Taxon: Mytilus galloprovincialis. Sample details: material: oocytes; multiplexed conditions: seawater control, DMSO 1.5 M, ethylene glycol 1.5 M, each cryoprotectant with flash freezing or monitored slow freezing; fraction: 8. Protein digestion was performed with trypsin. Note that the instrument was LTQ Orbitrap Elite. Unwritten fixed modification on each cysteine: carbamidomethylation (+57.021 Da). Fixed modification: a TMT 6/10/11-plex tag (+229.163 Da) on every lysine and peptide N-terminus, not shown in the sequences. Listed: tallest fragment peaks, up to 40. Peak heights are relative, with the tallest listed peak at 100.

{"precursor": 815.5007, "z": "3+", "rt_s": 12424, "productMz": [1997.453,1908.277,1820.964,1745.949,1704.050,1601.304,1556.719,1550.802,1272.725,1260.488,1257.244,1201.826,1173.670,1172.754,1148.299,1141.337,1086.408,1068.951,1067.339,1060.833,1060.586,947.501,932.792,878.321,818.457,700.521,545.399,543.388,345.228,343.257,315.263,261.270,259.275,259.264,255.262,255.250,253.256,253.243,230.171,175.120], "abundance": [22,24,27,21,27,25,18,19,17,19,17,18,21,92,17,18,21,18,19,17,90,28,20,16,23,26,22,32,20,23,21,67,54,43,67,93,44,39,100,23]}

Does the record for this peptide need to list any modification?
Negative.

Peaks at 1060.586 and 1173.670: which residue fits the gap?
The distance between the peaks is 113.084, which fits the residue mass of leucine or isoleucine (L/I), 113.084.

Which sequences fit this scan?
LKPLFDVIIESCLLGIR, 99%

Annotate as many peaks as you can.
175.120 [y1]; 230.171 [tag ion]; 315.263 [a1]; 343.257 [b1]; 345.228 [y3]; 700.521 [b2]; 818.457 [y7]; 947.501 [y8]; 1060.586 [y9]; 1172.754 [b6]; 1173.670 [y10]; 1272.725 [y11]

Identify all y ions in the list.
y1, y3, y7, y8, y9, y10 and y11.

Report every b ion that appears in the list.
b1, b2 and b6.